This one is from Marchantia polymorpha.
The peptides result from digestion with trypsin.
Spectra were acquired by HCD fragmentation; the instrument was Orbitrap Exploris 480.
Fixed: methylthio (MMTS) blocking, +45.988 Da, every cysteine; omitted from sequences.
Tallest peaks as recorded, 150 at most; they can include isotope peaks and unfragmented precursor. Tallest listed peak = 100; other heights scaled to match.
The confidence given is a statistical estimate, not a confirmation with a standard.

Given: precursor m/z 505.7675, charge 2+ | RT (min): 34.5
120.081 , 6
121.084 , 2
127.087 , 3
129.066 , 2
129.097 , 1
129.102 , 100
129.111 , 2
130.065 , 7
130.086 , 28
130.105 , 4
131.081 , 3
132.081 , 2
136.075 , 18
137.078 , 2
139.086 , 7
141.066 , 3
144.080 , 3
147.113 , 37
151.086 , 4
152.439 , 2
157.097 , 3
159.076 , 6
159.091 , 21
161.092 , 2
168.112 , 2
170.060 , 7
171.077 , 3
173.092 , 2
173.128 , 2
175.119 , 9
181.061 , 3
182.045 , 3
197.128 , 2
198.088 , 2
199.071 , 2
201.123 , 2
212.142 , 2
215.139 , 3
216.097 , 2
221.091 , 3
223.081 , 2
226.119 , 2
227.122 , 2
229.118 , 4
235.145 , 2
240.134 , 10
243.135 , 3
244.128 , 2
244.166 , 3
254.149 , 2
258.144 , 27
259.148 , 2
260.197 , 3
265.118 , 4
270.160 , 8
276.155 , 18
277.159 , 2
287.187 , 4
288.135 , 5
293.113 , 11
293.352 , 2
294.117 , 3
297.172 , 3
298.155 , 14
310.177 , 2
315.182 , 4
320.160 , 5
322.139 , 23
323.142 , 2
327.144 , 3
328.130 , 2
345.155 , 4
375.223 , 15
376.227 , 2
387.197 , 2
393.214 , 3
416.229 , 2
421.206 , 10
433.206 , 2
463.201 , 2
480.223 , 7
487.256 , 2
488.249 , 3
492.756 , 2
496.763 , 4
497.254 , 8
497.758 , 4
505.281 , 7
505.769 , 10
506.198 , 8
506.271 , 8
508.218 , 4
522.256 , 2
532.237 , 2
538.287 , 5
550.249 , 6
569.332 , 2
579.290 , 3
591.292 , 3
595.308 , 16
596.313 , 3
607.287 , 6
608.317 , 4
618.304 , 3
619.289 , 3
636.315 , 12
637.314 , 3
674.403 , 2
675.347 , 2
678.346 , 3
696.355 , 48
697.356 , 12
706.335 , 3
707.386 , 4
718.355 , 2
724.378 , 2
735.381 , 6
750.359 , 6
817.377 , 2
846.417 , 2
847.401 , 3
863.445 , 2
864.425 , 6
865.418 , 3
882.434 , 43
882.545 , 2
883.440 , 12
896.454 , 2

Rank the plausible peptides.
KWTGYVEK
ID confidence: 99%

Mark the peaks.
147.113 -> y1, 276.155 -> y2, 375.223 -> y3, 538.287 -> y4, 595.308 -> y5, 298.155 -> y5^2, 696.355 -> y6, 882.434 -> y7, 315.182 -> b2, 416.229 -> b3, 636.315 -> b5, 735.381 -> b6, 864.425 -> b7, 129.102 -> y1-H2O, 130.086 -> y1-NH3, 258.144 -> y2-H2O, 678.346 -> y6-H2O, 433.206 -> y7-NH3^2, 297.172 -> b2-H2O, 618.304 -> b5-H2O, 619.289 -> b5-NH3, 718.355 -> b6-NH3, 846.417 -> b7-H2O, 847.401 -> b7-NH3, 287.187 -> a2, 608.317 -> a5, 707.386 -> a6, 496.763 -> p-H2O^2, 497.254 -> p-NH3^2, 505.769 -> p^2, 131.081 -> int TG-CO, 141.066 -> int TG-H2O, 159.076 -> int TG, 201.123 -> int VE-CO, 221.091 -> int GY, 229.118 -> int VE, 288.135 -> int WT, 320.160 -> int GYV, 322.139 -> int TGY, 327.144 -> int WTG-H2O, 345.155 -> int WTG, 421.206 -> int TGYV, 508.218 -> int WTGY, 136.075 -> immonium Y, 159.091 -> immonium W, 137.078 -> immonium Y iso1, 259.148 -> y2-H2O iso1, 277.159 -> y2 iso1, 323.142 -> int TGY iso1, 376.227 -> y3 iso1, 497.758 -> p-NH3^2 iso1, 506.271 -> p^2 iso1, 596.313 -> y5 iso1, 637.314 -> b5 iso1, 697.356 -> y6 iso1, 883.440 -> y7 iso1

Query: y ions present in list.
y1, y2, y3, y4, y5, y6 and y7.

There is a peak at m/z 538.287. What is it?
m/z 538.287 corresponds to y4, i.e. the last 4 residues (YVEK), charge 1+.